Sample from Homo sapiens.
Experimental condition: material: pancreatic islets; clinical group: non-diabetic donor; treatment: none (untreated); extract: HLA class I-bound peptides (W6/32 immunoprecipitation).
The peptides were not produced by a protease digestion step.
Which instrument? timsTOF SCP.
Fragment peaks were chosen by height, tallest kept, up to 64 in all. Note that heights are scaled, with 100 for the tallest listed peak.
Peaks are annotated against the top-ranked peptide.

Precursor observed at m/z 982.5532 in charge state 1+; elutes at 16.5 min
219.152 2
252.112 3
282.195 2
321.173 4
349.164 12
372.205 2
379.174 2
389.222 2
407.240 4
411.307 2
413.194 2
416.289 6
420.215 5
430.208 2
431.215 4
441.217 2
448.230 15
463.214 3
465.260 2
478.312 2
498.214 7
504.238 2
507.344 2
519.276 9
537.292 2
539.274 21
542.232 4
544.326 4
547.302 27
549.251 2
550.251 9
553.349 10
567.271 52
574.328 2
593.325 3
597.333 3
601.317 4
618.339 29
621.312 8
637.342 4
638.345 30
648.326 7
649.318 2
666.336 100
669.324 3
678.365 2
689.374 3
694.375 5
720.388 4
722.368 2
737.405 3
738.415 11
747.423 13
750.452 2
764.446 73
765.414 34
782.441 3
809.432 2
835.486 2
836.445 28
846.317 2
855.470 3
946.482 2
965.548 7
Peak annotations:
  416.29 y4
  553.35 y5 +H
  764.45 y7 +PN
  835.49 y8 +A
  430.21 b4
  567.27 b5 +H
  666.34 b6 +V
  765.41 b7 +V
  836.45 b8 +A
  550.25 b5-NH3
  648.33 b6-H2O
  649.32 b6-NH3
  539.27 a5
  638.35 a6
  737.41 a7
  252.11 NH internal
  349.16 PNH internal
  407.24 HVVA internal
  448.23 PNHV internal
  547.30 PNHVV internal
  618.34 PNHVVA internal
Candidate sequences:
1) FAPNHVVAK (99%)
Mods: none | Precursor mass error: +6.4 ppm | Intensity explained: 75% | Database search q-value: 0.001 | Protein match: Large ribosomal subunit protein eL20 (RPL18A, Q02543) | Location: 33-41 | Protein's organism: Homo sapiens | Precursor neutral mass: 981.546 Da | Order taken from the database: P3-N4